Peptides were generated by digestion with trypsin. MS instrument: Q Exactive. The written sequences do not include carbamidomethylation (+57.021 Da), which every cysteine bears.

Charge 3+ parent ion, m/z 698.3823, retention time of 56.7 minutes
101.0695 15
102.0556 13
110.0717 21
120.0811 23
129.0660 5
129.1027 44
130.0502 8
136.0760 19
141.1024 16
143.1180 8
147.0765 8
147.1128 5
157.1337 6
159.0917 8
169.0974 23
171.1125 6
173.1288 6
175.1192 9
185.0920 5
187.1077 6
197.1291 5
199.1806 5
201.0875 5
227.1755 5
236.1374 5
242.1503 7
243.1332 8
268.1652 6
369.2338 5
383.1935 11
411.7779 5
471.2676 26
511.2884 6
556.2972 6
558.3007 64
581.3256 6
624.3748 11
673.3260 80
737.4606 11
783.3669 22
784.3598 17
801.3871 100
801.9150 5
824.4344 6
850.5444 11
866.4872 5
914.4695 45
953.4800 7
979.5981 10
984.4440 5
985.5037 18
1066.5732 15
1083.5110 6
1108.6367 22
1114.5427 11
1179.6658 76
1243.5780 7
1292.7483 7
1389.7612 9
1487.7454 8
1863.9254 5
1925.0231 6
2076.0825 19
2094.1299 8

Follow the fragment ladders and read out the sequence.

The 3+ precursor at m/z 698.3823 corresponds to a neutral mass of 2092.125 Da.

y fragments, read from the C-terminus, starting with one water and one proton (19.018):
y1 175.1192: +156.1014 = R
y ion 471.2676: +296.1484 = a gap that this step does not resolve
y ion 558.3007: +87.0331 = S
y ion 673.3260: +115.0253 = D
y ion 801.3871: +128.0611 = Q
y ion 914.4695: +113.0824 = L/I
y ion 985.5037: +71.0342 = A
y ion 1114.5427: +129.0390 = E
y ion 1243.5780: +129.0353 = E
y ion 1925.0231: +681.4451 = a gap that this step does not resolve
Step from the last y ion to MH+: 168.11 = possibly A + P (order not shown)

b ions: N-terminus first, starting mass one proton (1.007):
b2 169.0974: +168.0901 = possibly A + P (order not shown)
b3 268.1652: +99.0678 = V
b4 383.1935: +115.0283 = D
b5 511.2884: +128.0949 = K
b6 624.3748: +113.0864 = L/I
b7 737.4606: +113.0858 = L/I
b8 850.5444: +113.0838 = L/I
b9 979.5981: +129.0537 = E
b10 1108.6367: +129.0386 = E
b11 1179.6658: +71.0291 = A
b12 1292.7483: +113.0825 = L/I

These steps get as far as <gap 168.0901>VDKLLLEEALQDS<gap 296.1484>R, leaving the gaps open. Any L could be I.

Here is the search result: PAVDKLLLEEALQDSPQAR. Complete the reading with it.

Gap 168.0901 -> PA (168.090)
Gap 296.1484 -> PQA (296.148)
The peptide's calculated mass is 2092.116 Da.

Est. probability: 99%
Ions assigned:
* 102.0556 = imm. E
* 141.1024 = a2
* 143.1180 = internal AV-CO
* 169.0974 = b2
* 171.1125 = internal AV
* 175.1192 = y1
* 185.0920 = internal SP
* 199.1806 = internal LL-CO
* 201.0875 = internal EA
* 227.1755 = internal LL
* 236.1374 = y4++
* 242.1503 = internal LQ
* 243.1332 = internal LE
* 268.1652 = b3
* 369.2338 = b7++
* 383.1935 = b4
* 471.2676 = y4
* 511.2884 = b5
* 558.3007 = y5
* 581.3256 = b11-H2O++
* 624.3748 = b6
* 673.3260 = y6
* 737.4606 = b7
* 783.3669 = y7-H2O
* 784.3598 = y7-NH3
* 801.3871 = y7
* 850.5444 = b8
* 914.4695 = y8
* 979.5981 = b9
* 985.5037 = y9
* 1108.6367 = b10
* 1114.5427 = y10
* 1179.6658 = b11
* 1243.5780 = y11
* 1292.7483 = b12
* 1925.0231 = y17